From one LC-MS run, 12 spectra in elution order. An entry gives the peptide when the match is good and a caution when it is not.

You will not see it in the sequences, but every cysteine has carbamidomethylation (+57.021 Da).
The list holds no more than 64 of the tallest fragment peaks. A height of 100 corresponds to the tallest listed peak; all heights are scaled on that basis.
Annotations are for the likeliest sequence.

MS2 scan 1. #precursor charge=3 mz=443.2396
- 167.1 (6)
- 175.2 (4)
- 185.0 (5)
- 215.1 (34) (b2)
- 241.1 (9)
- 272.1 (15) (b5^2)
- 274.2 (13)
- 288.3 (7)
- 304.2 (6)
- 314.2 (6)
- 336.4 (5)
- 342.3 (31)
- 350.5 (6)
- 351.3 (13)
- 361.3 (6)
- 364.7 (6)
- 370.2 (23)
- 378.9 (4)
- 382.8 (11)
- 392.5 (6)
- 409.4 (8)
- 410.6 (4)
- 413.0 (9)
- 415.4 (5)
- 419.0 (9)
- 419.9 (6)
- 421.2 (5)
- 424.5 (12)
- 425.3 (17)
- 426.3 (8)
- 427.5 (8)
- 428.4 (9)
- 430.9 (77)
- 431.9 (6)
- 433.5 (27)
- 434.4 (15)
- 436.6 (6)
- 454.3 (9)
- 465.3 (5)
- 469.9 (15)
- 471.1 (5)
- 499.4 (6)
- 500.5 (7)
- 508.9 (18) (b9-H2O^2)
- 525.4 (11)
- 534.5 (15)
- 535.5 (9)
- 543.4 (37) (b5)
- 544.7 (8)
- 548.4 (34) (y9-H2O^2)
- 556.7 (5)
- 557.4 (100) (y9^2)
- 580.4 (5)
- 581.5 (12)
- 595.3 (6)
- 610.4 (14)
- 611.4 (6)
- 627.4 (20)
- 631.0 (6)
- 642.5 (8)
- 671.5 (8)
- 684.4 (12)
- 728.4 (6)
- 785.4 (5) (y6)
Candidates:
1. DVKISWGTFFK, more likely than not, 75%
Observed mass: 1326.697 Da

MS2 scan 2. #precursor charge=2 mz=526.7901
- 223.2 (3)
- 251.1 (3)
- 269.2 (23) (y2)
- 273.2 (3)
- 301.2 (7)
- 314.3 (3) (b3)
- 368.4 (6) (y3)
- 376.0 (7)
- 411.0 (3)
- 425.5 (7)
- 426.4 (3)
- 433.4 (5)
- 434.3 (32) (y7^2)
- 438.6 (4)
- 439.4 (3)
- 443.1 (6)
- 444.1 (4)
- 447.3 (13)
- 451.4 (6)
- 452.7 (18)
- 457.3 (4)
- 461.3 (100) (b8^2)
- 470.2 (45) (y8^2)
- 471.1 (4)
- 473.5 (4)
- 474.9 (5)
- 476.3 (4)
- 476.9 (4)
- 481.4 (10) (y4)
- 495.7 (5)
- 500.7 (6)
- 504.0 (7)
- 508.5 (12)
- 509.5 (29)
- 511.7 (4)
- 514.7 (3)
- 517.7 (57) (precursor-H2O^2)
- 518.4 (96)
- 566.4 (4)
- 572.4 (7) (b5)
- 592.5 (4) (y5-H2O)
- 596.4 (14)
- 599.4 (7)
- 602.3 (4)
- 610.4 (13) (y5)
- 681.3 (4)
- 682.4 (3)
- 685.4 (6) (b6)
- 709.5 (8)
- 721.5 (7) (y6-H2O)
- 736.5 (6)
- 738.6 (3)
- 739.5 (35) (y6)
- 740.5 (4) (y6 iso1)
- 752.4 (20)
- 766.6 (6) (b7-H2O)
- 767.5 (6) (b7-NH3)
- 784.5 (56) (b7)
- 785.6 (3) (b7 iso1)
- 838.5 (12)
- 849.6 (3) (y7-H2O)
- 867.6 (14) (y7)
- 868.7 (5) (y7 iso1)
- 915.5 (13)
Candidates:
1. NAKEELVHI, almost certain, 99%
Source protein: Uncharacterized protein (NWMN_1739, A0A0H3KDJ8) | Protein positions: 146-154 | Protein's organism: Staphylococcus aureus | Observed mass: 1051.566 Da

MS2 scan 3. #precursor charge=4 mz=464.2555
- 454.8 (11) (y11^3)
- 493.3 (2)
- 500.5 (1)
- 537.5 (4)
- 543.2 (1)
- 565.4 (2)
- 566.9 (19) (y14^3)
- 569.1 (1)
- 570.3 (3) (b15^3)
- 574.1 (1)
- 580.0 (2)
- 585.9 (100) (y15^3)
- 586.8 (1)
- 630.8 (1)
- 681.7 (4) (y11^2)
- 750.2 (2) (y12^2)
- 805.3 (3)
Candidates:
1. VGAQHPQYVVRPFIDK, highly likely, 90%
Source protein: N-acetylglucosamine-6-phosphate deacetylase (nagA, A0A0H3K7G5) | Protein positions: 149-164 | Protein's organism: Staphylococcus aureus | Observed mass: 1852.993 Da

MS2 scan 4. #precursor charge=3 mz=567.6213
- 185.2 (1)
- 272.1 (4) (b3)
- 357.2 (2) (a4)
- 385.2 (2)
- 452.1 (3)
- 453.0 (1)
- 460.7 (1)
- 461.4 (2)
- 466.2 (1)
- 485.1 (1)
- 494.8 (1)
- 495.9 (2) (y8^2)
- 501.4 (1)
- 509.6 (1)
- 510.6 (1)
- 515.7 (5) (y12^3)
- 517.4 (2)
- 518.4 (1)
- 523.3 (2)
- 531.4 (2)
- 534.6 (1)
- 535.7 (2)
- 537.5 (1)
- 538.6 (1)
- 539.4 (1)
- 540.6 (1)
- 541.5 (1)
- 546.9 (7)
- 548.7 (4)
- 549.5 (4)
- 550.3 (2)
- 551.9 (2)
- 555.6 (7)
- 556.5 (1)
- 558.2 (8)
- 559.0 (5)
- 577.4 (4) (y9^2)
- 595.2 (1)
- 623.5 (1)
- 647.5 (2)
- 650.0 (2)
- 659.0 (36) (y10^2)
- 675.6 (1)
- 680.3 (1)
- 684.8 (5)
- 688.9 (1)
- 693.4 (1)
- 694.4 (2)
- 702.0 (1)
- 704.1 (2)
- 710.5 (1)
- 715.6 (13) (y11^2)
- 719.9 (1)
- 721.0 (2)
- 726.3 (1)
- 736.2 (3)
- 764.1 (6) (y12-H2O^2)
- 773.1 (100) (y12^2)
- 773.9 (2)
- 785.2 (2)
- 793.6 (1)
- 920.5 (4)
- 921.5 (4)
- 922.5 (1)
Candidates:
1. GVDIYYISDRDKEK, highly likely, 90%
Source protein: 5'-nucleotidase, lipoprotein e(P4) family protein (NWMN_0249, A0A0H3K5Z1) | Protein positions: 155-168 | Protein's organism: Staphylococcus aureus | Observed mass: 1699.842 Da

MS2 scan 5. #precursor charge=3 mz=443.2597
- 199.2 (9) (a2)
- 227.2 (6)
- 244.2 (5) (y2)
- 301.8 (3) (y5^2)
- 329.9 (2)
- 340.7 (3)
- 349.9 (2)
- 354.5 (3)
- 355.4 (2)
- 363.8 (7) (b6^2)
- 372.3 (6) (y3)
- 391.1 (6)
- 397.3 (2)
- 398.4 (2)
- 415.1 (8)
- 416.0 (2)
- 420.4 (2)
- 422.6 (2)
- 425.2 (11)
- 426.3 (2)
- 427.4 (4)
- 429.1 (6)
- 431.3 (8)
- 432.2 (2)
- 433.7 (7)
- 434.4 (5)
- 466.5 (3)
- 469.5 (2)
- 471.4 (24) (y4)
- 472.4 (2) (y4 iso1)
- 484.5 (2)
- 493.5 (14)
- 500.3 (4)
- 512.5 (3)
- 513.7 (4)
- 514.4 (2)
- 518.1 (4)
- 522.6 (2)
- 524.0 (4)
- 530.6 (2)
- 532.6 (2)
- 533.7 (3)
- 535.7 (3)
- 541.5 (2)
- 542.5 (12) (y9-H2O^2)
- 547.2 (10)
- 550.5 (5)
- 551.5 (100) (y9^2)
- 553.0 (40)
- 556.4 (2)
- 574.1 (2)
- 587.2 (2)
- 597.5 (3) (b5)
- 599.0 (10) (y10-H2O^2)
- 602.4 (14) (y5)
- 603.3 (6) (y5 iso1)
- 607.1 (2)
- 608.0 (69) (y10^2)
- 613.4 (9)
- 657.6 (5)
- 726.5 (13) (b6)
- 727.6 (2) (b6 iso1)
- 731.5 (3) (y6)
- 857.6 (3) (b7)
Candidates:
1. LLKLEEMVQPK, highly likely, 85%
2. LIKLEEMVQPK, less likely, 15%
The sequence fits with Ile and with Leu.
Source protein: Ribosome-binding ATPase YchF (ychF, A0A0H3K6X1) | Protein positions: 51-61 | Protein's organism: Staphylococcus aureus | Observed mass: 1326.757 Da

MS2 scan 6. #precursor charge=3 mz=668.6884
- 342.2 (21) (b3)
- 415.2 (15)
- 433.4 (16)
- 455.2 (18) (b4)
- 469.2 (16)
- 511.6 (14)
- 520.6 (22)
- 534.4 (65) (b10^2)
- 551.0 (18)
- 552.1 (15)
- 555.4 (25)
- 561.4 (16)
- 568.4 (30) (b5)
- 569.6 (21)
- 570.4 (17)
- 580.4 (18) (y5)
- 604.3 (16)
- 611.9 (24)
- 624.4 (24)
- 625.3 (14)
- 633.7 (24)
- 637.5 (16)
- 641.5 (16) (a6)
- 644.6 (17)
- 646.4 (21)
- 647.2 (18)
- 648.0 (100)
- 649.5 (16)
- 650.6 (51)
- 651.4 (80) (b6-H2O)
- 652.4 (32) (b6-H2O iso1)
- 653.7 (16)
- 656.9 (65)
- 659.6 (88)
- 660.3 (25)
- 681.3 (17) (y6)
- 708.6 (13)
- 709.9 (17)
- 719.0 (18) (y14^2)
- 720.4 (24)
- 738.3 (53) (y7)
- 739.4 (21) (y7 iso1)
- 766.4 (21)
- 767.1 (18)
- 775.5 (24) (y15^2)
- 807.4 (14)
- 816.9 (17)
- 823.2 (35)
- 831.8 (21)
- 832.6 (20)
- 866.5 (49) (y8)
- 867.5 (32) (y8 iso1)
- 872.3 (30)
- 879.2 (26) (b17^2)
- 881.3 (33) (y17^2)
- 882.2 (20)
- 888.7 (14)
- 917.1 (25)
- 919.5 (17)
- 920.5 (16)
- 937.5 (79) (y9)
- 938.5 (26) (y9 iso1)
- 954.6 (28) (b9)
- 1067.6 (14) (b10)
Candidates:
1. NQVILTGNNIAQGTFNATK, almost certain, 99%
Observed mass: 2003.043 Da

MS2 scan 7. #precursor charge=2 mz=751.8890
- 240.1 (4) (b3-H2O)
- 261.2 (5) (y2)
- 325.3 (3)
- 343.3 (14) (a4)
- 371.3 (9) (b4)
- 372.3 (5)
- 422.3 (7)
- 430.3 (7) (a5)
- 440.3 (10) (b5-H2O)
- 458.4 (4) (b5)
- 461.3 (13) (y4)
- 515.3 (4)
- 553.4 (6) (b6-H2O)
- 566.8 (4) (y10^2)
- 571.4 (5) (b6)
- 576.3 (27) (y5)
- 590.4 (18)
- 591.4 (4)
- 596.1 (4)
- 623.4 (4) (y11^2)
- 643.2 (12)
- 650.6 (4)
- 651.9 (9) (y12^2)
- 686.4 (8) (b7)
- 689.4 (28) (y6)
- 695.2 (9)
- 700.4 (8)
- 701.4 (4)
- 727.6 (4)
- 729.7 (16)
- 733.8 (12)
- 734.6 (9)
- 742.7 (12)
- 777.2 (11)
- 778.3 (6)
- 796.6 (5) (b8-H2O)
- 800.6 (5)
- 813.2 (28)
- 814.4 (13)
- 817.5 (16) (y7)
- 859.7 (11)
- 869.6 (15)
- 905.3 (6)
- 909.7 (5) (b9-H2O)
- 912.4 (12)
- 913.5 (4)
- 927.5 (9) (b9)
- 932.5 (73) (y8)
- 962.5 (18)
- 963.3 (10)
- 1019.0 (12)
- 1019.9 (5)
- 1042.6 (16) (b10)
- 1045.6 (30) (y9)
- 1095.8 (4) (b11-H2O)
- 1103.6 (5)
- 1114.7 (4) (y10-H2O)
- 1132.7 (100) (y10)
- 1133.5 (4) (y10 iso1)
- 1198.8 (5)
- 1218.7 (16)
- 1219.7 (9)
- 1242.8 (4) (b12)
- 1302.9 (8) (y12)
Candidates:
1. LSGISIDQIDAENK, almost certain, 99%
Source protein: Glutamate synthase, large subunit (gltB, A0A0H3KEH4) | Protein positions: 748-761 | Protein's organism: Staphylococcus aureus | Observed mass: 1501.763 Da

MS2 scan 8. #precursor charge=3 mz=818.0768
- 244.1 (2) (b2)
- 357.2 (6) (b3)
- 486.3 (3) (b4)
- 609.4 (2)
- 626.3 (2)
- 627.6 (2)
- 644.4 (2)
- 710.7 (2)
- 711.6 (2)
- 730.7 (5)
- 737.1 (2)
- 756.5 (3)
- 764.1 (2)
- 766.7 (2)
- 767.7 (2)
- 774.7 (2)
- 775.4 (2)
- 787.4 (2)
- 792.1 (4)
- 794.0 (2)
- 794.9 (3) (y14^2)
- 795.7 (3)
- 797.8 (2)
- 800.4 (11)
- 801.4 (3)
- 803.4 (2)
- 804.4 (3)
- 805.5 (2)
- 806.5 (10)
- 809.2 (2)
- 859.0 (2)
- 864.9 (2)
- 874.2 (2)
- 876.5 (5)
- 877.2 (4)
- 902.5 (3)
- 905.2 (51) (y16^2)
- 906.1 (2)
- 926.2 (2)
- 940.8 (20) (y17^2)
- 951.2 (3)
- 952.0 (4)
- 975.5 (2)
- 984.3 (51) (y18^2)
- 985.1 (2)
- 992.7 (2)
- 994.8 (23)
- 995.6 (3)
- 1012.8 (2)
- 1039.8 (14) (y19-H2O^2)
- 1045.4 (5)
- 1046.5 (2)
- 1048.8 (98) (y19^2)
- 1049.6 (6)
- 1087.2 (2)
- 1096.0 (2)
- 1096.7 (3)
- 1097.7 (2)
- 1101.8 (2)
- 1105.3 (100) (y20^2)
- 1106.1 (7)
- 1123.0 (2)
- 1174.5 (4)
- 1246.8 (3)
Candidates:
1. NEIESAGYEQLTTAEDVDKVLK, highly likely, 90%
Source protein: Bacilliredoxin SAV1514 (SAV1514, Q99TX9) | Protein positions: 18-39 | Protein's organism: Staphylococcus aureus | Observed mass: 2451.209 Da

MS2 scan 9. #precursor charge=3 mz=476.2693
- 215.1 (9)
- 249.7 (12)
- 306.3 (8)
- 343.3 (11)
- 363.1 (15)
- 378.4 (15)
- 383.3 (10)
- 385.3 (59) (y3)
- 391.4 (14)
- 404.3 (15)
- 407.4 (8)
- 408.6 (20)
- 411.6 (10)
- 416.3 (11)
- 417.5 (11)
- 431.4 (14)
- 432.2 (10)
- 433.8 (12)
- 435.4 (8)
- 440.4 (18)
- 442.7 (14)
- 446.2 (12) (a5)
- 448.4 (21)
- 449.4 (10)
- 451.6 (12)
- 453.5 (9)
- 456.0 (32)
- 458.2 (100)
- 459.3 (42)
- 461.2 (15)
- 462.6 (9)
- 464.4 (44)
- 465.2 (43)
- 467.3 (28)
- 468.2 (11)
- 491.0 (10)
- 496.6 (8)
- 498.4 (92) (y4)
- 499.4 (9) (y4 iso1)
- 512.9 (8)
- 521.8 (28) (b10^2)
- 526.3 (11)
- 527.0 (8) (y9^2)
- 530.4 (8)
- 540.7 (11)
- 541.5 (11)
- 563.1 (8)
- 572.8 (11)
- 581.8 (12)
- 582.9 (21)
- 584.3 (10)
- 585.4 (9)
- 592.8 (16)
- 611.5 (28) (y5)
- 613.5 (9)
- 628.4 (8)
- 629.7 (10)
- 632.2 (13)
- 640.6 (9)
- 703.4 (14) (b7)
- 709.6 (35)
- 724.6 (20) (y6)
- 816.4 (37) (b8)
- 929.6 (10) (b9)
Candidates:
1. GDDSVTQLILPIR, highly likely, 90%
Observed mass: 1425.786 Da

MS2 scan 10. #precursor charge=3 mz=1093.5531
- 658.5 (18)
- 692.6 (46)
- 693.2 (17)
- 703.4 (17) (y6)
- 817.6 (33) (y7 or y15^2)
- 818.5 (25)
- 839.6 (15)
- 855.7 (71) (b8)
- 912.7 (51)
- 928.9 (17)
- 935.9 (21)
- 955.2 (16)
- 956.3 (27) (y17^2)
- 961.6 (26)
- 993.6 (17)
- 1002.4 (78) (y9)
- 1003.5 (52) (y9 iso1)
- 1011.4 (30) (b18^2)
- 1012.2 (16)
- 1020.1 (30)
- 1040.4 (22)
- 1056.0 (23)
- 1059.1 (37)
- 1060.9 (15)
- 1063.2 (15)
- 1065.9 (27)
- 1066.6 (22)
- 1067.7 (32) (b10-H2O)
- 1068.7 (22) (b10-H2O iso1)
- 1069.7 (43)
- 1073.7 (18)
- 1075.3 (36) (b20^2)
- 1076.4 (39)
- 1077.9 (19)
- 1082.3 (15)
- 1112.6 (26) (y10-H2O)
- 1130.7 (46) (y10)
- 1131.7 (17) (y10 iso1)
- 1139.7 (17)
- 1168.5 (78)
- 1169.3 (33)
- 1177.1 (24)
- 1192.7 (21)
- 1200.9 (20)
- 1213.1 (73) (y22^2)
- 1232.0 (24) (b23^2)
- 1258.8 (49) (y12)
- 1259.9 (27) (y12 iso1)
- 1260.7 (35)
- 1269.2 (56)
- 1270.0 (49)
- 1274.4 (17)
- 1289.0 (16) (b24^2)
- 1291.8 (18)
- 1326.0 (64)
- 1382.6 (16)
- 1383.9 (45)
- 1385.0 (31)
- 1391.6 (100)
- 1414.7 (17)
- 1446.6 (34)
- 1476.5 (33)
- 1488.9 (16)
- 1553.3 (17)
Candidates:
1. GLIVFHTSTEPSVNYDLFGAQGQNSNTLLR, highly likely, 90%
Source protein: Enterotoxin type A (sea, A0A0H3KHN8) | Protein positions: 206-235 | Protein's organism: Staphylococcus aureus | Observed mass: 3277.637 Da

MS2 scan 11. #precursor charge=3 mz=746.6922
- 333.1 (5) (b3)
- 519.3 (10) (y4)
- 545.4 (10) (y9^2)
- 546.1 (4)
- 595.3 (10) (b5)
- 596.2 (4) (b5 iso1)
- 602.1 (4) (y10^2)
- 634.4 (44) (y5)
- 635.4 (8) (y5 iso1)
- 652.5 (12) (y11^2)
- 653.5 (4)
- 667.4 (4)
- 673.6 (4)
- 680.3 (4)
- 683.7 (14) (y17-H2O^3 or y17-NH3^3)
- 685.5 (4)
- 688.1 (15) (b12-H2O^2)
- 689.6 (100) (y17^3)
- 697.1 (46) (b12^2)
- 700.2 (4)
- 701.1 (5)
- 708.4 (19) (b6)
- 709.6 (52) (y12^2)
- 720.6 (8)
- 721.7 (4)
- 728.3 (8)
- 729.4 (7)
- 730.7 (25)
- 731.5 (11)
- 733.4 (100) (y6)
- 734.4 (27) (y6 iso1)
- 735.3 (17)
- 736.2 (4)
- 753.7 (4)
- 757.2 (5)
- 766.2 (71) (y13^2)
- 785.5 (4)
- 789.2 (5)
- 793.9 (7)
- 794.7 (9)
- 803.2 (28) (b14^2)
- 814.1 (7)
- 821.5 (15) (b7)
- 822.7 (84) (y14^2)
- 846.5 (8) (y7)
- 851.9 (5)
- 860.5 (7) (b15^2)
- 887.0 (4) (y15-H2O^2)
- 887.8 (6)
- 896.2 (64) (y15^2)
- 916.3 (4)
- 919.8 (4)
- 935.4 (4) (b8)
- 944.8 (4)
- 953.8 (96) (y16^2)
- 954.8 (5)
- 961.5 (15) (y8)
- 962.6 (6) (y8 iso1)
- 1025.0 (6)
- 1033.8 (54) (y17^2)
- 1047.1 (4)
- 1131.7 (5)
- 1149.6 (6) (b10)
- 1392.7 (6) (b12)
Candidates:
1. GDCDFLLNTLKDIVDENEK, almost certain, 99%
Source protein: Phage protein (NWMN_0264, A0A0H3KDR8) | Protein positions: 279-297 | Protein's organism: Staphylococcus aureus | Observed mass: 2237.055 Da

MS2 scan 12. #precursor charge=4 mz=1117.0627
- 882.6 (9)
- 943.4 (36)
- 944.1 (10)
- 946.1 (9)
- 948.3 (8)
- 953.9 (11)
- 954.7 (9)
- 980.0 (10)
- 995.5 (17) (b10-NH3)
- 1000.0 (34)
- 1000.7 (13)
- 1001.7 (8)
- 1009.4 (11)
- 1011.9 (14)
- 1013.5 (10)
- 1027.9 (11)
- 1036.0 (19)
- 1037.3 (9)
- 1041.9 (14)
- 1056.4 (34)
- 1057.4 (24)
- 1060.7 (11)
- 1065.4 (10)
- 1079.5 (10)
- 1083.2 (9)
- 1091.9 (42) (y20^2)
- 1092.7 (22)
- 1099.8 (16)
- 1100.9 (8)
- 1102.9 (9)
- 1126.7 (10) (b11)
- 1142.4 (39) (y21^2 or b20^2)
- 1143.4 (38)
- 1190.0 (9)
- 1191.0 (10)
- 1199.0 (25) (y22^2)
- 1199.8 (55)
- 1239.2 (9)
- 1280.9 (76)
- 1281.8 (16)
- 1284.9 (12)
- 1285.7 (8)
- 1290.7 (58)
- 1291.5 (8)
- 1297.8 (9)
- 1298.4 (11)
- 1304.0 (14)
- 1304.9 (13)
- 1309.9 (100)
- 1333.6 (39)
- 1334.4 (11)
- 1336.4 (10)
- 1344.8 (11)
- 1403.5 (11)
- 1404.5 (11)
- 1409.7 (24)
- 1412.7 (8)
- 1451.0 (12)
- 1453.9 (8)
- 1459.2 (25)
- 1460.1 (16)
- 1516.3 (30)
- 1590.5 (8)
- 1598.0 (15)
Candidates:
1. QIDIAGPGFINFYLDNQYLTAIIPEAIEKGDQFGHVNESK, about even, 60%
Observed mass: 4464.222 Da

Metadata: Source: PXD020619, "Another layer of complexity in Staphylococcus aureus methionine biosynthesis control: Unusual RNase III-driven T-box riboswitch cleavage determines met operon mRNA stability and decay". Species sampled: Staphylococcus aureus subsp. aureus str. Newman. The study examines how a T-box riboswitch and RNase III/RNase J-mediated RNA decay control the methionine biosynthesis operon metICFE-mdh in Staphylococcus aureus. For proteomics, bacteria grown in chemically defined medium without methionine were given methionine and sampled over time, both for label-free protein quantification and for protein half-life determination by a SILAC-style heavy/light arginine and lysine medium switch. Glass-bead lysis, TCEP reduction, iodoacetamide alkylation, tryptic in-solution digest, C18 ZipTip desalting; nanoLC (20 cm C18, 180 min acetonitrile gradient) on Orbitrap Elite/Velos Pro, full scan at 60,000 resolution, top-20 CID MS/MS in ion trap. Proteins were proteolysed with trypsin. Fragmentation was carried out by CID. Expect fragment mass errors of up to 0.5 m/z.